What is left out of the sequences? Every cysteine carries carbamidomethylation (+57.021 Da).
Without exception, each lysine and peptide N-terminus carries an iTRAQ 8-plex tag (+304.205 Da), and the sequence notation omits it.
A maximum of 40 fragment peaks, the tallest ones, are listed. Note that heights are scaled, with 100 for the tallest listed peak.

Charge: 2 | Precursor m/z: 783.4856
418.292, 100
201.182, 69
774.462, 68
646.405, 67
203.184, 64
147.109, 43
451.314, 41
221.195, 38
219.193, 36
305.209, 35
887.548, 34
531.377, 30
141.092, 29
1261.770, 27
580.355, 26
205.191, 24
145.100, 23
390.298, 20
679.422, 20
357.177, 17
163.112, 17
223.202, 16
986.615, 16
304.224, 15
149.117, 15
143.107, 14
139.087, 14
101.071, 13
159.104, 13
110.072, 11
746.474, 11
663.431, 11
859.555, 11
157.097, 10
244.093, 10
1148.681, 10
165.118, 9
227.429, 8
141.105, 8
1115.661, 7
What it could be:
#1 LLDQIVEK	0.99
PTMs: only the fixed ones; Chemical formula: C57[13C]14H124N16[15N]2O20; Theoretical neutral mass: 1564.9650 Da; Precursor mass error: -5.3 ppm; Matched intensity: 50%; Cleavages seen: 7 of 7; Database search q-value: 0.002; Measured neutral mass: 1564.957 Da; Stretches of unproven order: none
Interpreted peaks:
418.292, 100 <b1+>
201.182, 69 <unassigned>
774.462, 68 <b4+>
646.405, 67 <b3+>
203.184, 64 <unassigned>
147.109, 43 <unassigned>
451.314, 41 <y1+>
221.195, 38 <unassigned>
219.193, 36 <unassigned>
305.209, 35 <whole tag>
887.548, 34 <b5+>
531.377, 30 <b2+>
141.092, 29 <unassigned>
1261.770, 27 <unassigned>
580.355, 26 <y2+>
205.191, 24 <unassigned>
145.100, 23 <unassigned>
390.298, 20 <a1+>
679.422, 20 <y3+>
357.177, 17 <int LDQ>
163.112, 17 <unassigned>
223.202, 16 <unassigned>
986.615, 16 <b6+>
304.224, 15 <unassigned>
149.117, 15 <unassigned>
143.107, 14 <unassigned>
139.087, 14 <unassigned>
101.071, 13 <Q immonium>
159.104, 13 <unassigned>
110.072, 11 <unassigned>
746.474, 11 <unassigned>
663.431, 11 <unassigned>
859.555, 11 <a5+>
157.097, 10 <unassigned>
244.093, 10 <int DQ>
1148.681, 10 <y7+>
165.118, 9 <unassigned>
227.429, 8 <unassigned>
141.105, 8 <unassigned>
1115.661, 7 <b7+>

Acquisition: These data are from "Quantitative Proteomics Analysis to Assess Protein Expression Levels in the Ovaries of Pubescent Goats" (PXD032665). Source species: Capra hircus. Cleaved with trypsin. Data acquired on Q Exactive HF.